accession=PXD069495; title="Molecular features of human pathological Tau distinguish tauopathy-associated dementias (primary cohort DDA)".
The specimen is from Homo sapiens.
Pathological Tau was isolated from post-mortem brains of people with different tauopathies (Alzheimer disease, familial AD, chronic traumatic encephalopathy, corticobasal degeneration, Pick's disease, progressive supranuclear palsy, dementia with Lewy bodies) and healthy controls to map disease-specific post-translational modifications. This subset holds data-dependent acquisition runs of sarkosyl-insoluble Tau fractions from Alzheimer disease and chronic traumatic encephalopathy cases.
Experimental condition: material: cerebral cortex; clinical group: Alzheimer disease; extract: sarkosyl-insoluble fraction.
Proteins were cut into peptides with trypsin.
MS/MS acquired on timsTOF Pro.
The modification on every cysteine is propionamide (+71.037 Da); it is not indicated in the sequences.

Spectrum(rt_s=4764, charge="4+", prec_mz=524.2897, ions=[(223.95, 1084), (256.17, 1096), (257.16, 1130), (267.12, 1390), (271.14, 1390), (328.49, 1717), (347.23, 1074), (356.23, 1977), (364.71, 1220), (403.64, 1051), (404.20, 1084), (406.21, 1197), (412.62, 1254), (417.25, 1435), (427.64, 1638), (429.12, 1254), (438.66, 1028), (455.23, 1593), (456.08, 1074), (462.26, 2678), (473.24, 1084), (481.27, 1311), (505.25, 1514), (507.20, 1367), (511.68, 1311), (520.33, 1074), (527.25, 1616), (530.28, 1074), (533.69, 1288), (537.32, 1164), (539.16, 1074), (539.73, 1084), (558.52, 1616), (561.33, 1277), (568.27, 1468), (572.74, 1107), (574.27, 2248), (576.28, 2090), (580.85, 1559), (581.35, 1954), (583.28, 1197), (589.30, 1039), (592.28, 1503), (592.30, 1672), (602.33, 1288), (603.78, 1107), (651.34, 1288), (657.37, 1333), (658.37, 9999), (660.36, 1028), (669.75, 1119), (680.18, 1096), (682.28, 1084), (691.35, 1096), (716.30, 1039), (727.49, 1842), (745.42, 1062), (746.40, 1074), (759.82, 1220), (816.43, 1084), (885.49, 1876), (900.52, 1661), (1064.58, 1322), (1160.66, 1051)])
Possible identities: {"HVPGGGSVQIVYK(glut)PVDLSK": "40%", "other": "60%"}
Observed mass: 2093.130 Da
Explained peaks: 347.23 [y3] | 455.23 [internal-PGGGSV] | 462.26 [y4] | 505.25 [b6] | 561.33 [y5] | 574.27 [b7-H2O] | 589.30 [b12-NH3++] | 592.28 [b7] | 658.37 [y6] | 691.35 [b8] | 900.52 [y7]